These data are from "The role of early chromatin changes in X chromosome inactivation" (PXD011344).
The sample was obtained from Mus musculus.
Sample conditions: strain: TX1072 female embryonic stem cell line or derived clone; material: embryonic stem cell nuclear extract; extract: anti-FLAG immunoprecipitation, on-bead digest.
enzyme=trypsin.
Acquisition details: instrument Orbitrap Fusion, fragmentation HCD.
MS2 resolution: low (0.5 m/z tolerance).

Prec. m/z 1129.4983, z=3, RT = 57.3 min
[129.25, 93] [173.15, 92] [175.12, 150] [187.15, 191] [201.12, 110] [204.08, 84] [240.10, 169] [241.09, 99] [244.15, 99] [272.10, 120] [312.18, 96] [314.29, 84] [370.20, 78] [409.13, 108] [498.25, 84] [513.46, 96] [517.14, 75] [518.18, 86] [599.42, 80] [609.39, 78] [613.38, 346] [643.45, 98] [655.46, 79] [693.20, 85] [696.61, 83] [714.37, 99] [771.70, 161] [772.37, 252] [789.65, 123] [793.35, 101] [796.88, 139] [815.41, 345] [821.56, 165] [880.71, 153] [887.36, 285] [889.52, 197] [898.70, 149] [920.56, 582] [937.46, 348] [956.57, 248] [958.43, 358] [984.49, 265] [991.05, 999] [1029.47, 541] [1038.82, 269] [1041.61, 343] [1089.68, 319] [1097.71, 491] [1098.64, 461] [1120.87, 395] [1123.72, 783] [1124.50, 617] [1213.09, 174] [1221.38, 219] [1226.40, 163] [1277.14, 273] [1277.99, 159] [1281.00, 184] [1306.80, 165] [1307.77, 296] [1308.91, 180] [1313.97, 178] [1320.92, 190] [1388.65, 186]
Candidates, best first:
  SLCSEDHDGYYTTTHEAGNLYTLSDGLGNPR, probable
Molecular formula: C143H212N40O54S
Theoretical neutral mass: 3385.4793 Da
Protein: NHS-like protein 1 (Nhsl1, Q8CAF4)
Location: 597-627
Protein's organism: Mus musculus
Measured neutral mass: 3385.473 Da
Labelled peaks:
- a2, 173.15
- y1, 175.12
- b2, 201.12
- y2, 272.10
- y17-H2O+++, 599.42
- y6, 613.38
- b7, 772.37
- y8, 815.41
- b8, 887.36
- y17-H2O++, 898.70
- b16++, 920.56
- y18++, 958.43
- b18++, 984.49
- y10, 1029.47
- b19++, 1041.61
- b20++, 1097.71
- precursor-H2O+++, 1123.72
- y22-H2O++, 1213.09